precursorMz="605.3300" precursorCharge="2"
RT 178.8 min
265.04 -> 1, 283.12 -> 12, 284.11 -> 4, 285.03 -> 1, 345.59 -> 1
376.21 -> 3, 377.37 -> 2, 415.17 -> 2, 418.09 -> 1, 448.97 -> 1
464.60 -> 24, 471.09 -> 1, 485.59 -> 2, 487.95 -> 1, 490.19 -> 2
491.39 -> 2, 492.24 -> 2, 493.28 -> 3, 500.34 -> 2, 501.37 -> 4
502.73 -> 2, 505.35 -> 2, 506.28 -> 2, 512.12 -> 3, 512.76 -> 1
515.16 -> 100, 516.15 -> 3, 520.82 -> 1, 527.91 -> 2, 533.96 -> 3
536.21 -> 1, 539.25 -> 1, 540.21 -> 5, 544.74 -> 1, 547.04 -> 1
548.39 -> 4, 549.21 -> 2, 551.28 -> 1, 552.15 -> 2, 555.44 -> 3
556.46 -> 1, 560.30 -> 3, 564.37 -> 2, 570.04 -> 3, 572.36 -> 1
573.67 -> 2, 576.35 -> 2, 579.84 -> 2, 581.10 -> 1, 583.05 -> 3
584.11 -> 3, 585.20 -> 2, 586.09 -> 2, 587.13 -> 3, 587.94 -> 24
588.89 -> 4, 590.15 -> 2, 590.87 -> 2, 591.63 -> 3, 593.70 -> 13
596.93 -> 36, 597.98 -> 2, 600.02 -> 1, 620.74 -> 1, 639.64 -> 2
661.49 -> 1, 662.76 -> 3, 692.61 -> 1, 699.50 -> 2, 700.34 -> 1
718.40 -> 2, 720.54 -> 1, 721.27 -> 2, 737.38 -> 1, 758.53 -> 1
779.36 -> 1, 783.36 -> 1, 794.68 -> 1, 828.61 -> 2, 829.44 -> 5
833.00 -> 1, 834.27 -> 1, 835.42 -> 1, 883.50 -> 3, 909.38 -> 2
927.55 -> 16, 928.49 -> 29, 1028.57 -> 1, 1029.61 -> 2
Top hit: [TMT6plex]-ALADVEVTY 85%; else something else 15%
Modified residues: a TMT 6/10/11-plex tag on the N-terminus | Theoretical neutral mass: 1208.6492 Da | Cleavages seen: 2 of 8 | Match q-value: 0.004 | Taxon: Rattus norvegicus | Precursor neutral mass: 1208.645 Da | Order taken from the database: A1-E6, T8-Y9
Annotation: 283.12 -> y2, 828.61 -> b6, 927.55 -> b7, 493.28 -> y4-H2O

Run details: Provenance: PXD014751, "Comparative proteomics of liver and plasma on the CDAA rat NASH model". Sample organism: Rattus norvegicus. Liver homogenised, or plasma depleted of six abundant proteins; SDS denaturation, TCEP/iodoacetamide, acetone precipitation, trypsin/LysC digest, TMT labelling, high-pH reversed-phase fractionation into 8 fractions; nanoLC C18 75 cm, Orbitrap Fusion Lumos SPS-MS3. Sample conditions: strain: Han Wistar (RjHan:WI); time: 12 weeks on diet; diet: CDAA and CSAA animals mixed in one TMT plex. Proteins were digested with trypsin. Recorded with CID fragmentation (instrument: Orbitrap Fusion Lumos). MS2 resolution: low (0.5 m/z tolerance).